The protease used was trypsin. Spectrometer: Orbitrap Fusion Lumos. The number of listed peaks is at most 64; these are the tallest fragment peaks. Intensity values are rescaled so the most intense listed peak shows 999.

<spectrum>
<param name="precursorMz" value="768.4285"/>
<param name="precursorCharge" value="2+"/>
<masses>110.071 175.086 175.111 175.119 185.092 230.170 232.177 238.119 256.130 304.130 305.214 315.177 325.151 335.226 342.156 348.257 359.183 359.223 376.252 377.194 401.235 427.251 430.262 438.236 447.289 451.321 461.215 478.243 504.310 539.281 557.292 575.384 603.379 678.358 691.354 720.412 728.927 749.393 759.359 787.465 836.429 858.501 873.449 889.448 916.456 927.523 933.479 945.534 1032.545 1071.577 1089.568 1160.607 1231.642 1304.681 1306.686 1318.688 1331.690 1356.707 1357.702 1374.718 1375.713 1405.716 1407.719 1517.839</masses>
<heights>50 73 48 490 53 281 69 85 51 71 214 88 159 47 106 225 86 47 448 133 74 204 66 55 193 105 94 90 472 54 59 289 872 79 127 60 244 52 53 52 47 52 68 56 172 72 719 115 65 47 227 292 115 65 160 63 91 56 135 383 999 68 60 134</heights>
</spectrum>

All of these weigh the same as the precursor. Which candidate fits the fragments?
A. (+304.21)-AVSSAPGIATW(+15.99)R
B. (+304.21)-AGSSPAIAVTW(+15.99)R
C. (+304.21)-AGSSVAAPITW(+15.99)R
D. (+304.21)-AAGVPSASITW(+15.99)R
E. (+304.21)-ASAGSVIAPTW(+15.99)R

The answer is (+304.21)-AAGVPSASITW(+15.99)R, option D. Matched b and y ions by option: 6 for A, 5 for B, 6 for C, 17 for D and 5 for E.

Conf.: 0.90
Annotation: 603.379 b4; 933.479 y8; 175.119 y1; 504.310 b3; 376.252 b1; 1160.607 y11; 575.384 a4; 1089.568 y10; 348.257 a1; 305.214 tag ion; 447.289 b2; 916.456 y8-NH3; 377.194 y2; 945.534 b8; 461.215 y3-NH3; 478.243 y3; 359.183 y2-H2O; 238.119 int(PSA-H2O); 678.358 y5; 927.523 b8-H2O; 304.130 int(TW(+15.99)); 1032.545 y9; 557.292 int(PSASIT); 185.092 int(PS); 858.501 b7; 787.465 b6; 749.393 y6; 256.130 int(PSA); 836.429 y7